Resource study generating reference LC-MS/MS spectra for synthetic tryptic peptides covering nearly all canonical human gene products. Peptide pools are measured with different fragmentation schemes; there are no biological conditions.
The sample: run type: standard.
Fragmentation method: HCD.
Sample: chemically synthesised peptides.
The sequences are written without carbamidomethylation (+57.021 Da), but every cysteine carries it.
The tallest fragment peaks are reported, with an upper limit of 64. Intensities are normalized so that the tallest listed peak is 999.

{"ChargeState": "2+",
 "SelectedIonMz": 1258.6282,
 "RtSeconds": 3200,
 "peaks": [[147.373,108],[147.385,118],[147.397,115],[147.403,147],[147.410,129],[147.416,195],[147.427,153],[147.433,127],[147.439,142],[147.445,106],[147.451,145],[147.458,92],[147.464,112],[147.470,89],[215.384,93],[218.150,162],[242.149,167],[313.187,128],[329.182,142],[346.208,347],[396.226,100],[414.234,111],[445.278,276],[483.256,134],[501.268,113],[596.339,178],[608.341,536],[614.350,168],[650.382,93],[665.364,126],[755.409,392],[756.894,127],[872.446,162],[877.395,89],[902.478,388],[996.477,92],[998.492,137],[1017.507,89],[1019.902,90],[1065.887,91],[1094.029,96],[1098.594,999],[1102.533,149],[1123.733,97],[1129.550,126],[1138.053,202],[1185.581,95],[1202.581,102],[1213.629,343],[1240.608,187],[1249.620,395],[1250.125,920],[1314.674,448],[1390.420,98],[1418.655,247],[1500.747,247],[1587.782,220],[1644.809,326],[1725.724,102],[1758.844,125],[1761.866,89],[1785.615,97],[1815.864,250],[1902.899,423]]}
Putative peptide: IQATSLSGNGSWTDPVFFYVQAK
Probability: 99%
Competing matches: nothing close
Modifications: none
Mass error: +1.4 ppm
Share of listed intensity explained: 73%
Precursor neutral mass: 2515.242 Da
Peak identities:
y2: 218.15
y3: 346.21
y4: 445.28
y5: 608.34
y6: 755.41
y7: 902.48
y9: 1098.59
y10: 1213.63
y11: 1314.67
y12: 1500.75
y13: 1587.78
y14: 1644.81
y15: 1758.84
y16: 1815.86
y17: 1902.90
y20^2: 1102.53
y21^2: 1138.05
b2: 242.15
b3: 313.19
b4: 414.23
b5: 501.27
b6: 614.35
b9: 872.45
b12: 1202.58
b14: 1418.66
y3-NH3: 329.18
y20-NH3^2: 1094.03
y21-NH3^2: 1129.55
b4-H2O: 396.23
b5-H2O: 483.26
b6-H2O: 596.34
b11-H2O: 998.49
prec-H2O^2: 1249.62
prec-NH3^2: 1250.13